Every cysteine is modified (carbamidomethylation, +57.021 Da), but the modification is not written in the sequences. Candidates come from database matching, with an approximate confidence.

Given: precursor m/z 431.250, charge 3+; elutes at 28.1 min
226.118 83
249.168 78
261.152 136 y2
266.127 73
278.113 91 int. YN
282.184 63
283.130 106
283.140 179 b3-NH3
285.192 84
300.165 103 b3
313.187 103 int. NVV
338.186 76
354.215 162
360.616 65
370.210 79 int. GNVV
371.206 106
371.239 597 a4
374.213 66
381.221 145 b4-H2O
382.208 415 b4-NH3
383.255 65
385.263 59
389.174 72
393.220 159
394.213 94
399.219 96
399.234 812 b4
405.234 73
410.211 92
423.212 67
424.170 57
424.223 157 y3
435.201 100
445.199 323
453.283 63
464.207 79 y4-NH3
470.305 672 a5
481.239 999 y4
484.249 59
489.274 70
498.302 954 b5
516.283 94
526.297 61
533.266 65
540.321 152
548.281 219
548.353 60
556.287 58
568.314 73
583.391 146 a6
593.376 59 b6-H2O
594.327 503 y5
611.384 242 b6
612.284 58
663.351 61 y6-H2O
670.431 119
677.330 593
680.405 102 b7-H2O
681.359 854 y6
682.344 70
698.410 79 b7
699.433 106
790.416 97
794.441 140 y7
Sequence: KGNVVLSLGYNK, probability 0.99
Modifications: none
Theoretical neutral mass: 1290.7296 Da
Share of listed intensity explained: 65%
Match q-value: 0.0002
Taxon: Caulobacter vibrioides
Order not fixed by the main ion series: K1-N3, N11-K12

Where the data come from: Taxonomy: Caulobacter vibrioides NA1000. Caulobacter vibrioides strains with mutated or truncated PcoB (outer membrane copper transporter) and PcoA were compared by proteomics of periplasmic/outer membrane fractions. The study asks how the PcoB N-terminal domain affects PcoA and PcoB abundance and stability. Sample conditions: strain: NA1000; medium: PYE. Proteolytic enzyme: trypsin. Tandem mass spectra were obtained on timsTOF Pro.